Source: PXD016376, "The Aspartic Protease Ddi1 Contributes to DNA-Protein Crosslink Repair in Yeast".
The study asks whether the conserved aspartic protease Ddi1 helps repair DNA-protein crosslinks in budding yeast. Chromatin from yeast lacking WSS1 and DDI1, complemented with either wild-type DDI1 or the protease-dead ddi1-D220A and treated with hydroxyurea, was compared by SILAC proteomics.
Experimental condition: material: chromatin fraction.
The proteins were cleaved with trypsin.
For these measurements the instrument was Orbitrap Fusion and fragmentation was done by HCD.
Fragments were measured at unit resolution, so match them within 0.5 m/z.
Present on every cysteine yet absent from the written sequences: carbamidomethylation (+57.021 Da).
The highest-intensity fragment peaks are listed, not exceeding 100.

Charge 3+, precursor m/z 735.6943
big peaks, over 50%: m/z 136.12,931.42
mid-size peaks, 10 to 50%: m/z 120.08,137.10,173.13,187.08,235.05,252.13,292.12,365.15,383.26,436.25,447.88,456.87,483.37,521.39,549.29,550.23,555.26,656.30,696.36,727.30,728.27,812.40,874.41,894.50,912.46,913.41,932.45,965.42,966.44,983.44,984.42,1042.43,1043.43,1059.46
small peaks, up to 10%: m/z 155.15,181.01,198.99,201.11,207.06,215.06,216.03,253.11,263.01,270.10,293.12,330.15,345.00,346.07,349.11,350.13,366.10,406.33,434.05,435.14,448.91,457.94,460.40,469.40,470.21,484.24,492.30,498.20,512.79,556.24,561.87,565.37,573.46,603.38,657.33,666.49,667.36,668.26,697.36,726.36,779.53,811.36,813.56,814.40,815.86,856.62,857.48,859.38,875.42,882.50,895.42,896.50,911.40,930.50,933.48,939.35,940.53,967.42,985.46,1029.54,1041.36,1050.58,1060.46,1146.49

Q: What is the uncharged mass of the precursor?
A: 2204.061 Da; that is (m/z − 1.00728) times 3.

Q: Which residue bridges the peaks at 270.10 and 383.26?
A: The distance between the peaks is 113.16, which fits the residue mass of leucine or isoleucine (L/I), 113.08.

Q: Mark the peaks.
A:
ion	m/z
F immonium	120.08
Y immonium	136.12
y1	155.15
b2-NH3	235.05
b2 or y2-H2O	252.13
y2	270.10
b3	365.15
b3 isotope	366.10
y3	383.26
b4	436.25
b8 2+	456.87
y4	498.20
b5	549.29
b5 isotope	550.23
y5	555.26
y5 isotope	556.24
y6	656.30
y6 isotope	657.33
b6	696.36
y7	727.30
y7 isotope	728.27
b7	811.36
y8	874.41
y8 isotope	875.42
b8-H2O	894.50
b8	912.46
y9-H2O	913.41
y9	931.42
y9 isotope	932.45
b9-H2O	965.42
b9	983.44
b9 isotope	984.42
y10-NH3	1042.43
y10-NH3 isotope	1043.43
y10	1059.46
y10 isotope	1060.46
b10	1146.49

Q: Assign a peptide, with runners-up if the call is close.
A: {"NHIALFDTAYQGFATGDLDK[+8.0142]": "confident"}

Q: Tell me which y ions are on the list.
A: y1, y2, y3, y4, y5, y6, y7, y8, y9 and y10.